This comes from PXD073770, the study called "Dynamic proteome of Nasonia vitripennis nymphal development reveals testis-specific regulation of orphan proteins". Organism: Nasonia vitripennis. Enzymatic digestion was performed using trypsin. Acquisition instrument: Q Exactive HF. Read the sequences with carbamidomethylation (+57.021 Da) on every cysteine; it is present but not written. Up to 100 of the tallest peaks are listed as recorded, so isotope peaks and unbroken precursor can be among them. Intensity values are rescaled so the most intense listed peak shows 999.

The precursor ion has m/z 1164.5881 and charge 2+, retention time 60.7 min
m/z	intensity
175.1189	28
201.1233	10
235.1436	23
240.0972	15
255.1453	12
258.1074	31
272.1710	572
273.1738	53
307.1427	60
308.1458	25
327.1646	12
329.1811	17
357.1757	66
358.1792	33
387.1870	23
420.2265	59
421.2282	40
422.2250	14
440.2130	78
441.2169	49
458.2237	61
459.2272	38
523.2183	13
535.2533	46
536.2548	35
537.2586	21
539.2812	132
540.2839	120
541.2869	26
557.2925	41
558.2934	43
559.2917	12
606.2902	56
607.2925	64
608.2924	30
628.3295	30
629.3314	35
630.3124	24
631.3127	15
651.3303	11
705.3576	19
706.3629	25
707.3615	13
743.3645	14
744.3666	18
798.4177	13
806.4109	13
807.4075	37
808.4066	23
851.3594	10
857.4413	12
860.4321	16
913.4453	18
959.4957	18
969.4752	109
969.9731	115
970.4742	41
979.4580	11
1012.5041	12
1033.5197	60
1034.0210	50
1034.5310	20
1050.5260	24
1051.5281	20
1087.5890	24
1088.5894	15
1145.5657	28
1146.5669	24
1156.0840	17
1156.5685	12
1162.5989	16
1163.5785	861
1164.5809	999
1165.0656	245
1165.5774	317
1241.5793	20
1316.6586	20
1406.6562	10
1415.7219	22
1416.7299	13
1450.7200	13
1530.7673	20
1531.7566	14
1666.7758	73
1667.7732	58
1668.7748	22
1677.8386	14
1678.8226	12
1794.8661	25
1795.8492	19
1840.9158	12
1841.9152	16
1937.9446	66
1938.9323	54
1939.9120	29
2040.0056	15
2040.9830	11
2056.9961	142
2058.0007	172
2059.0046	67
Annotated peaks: 175.1189 [y1]; 272.1710 [y2]; 860.4321 [y7]; 959.4957 [y8]; 1087.5890 [y9]; 1316.6586 [y11]; 1415.7219 [y12]; 1530.7673 [y13]; 1677.8386 [y14]; 1937.9446 [y16]; 969.4752 [y16^2]; 1033.5197 [y17^2]; 798.4177 [b6]; 913.4453 [b7]; 1012.5041 [b8]; 1241.5793 [b10]; 1840.9158 [b15]; 2056.9961 [b17]; 255.1453 [y2-NH3]; 1450.7200 [b12-H2O]; 2040.0056 [b17-NH3]; 235.1436 [a2]; 1156.0840 [prec-NH3^2]; 1164.5809 [prec^2]; 201.1233 [int. VT]; 523.2183 [int. PYFD]; 273.1738 [y2 13C]; 969.9731 [y16^2 13C]; 970.4742 [y16^2 13C2]; 1034.0210 [y17^2 13C]; 1034.5310 [y17^2 13C2]; 1088.5894 [y9 13C]; 1416.7299 [y12 13C]; 1841.9152 [b15 13C]; 1938.9323 [y16 13C]; 2058.0007 [b17 13C]; 2059.0046 [b17 13C2]
Best hit: YVKPYFDVNDKVCLVTDPR - 0.99
PTMs: only the fixed ones
Theoretical neutral mass: 2327.1620 Da
Bond coverage: 12 of 18
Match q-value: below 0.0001
Protein match: Bleomycin hydrolase (100117484, A0A7M7H9Q7)
Residues: 260-278
Precursor neutral mass: 2327.162 Da
Residues the ladder does not order: Y1-V2, P4-Y5, N9-D10, C13-V15, T16-D17